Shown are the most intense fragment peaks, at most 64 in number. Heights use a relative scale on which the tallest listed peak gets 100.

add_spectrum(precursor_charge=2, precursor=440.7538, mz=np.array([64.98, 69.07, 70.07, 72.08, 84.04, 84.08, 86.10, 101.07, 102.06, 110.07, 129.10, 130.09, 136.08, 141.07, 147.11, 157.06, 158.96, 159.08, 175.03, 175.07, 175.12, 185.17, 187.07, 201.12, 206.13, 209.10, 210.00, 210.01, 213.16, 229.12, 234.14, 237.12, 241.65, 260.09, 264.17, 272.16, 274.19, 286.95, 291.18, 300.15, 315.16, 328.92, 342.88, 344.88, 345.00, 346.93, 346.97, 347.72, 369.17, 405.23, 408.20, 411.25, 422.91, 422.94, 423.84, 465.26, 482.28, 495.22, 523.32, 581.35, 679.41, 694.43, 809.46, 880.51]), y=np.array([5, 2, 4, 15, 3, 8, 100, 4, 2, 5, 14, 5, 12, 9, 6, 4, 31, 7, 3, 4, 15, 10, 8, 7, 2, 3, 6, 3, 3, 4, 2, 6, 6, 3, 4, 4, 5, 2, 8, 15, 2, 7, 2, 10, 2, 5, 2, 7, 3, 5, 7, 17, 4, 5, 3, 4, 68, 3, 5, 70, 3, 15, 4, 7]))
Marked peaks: 175.12 [y_1]; 274.19 [y_2]; 411.25 [y_3]; 482.28 [y_4]; 241.65 [y_4^2+]; 581.35 [y_5]; 291.18 [y_5^2+]; 694.43 [y_6]; 347.72 [y_6^2+]; 809.46 [y_7]; 405.23 [y_7^2+]; 187.07 [b_2]; 300.15 [b_3]; 465.26 [y_4-NH3]; 159.08 [a_2]; 272.16 [a_3]; 185.17 [internal IV-CO]; 201.12 [internal DI-CO]; 209.10 [internal AH]; 213.16 [internal IV]; 229.12 [internal DI]; 72.08 [imm(V)]; 86.10 [imm(L/I)]; 110.07 [imm(H)]
Plausible peptides:
#1 ADIVAHVR (prob. 99%)
Formula: C38H65N13O11
Explained intensity: 65%
Source protein: (R)-citramalate synthase (cimA, A0A060HCK4)

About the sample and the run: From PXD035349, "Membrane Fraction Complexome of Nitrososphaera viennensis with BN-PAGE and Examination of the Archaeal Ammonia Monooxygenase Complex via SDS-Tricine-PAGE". This sample is of Nitrososphaera viennensis EN76 origin. Experimental condition: strain: EN76; material: membrane fraction; medium: freshwater medium with ammonium chloride and pyruvate; setting: continuous bioreactor culture; extract: n-dodecyl-beta-D-maltoside solubilised membrane proteins, gel bands. Digestion was done with trypsin. Instrument = Q Exactive HF. Peaks come from MaxQuant's processed lists, in which most multiply charged fragments are given as 1+.